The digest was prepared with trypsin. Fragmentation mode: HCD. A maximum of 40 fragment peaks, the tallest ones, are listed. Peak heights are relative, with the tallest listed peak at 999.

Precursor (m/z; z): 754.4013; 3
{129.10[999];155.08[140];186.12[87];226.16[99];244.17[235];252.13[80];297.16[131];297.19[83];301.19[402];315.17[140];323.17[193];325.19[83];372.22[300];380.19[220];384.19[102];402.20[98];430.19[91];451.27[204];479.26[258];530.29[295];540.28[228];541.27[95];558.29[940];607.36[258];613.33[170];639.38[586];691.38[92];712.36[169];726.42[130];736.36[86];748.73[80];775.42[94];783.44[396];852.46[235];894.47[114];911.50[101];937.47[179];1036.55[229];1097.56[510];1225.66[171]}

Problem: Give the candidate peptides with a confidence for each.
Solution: KGESGVPGPAGVKGEQGSPGLAGPK
Confidence in the match: very high

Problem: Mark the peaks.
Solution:
- y1-H2O, 129.10
- b6, 558.29
- y7, 639.38
- y12, 1097.56
- y3, 301.19
- y9, 783.44
- y4, 372.22
- a6, 530.29
- int(PGPAGV), 479.26
- y2, 244.17
- y19++, 852.46
- b12, 1036.55
- b6-H2O, 540.28
- int(PGPAG), 380.19
- int(PGPA), 323.17
- b11, 937.47
- y13, 1225.66
- y13++, 613.33
- b8, 712.36
- int(PG), 155.08
- b3, 315.17
- b3-H2O, 297.16
- y8, 726.42
- y10-NH3, 894.47
- b4-H2O, 384.19
- y10, 911.50
- y2-H2O, 226.16
- b4, 402.20
- y17++, 775.42
- y15++, 691.38
- b2, 186.12
- int(PAGV), 325.19
- int(PGP), 252.13
- precursor-NH3+++, 748.73

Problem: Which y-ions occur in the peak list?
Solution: y2, y3, y4, y7, y8, y9, y10, y12, y13, y15, y17 and y19.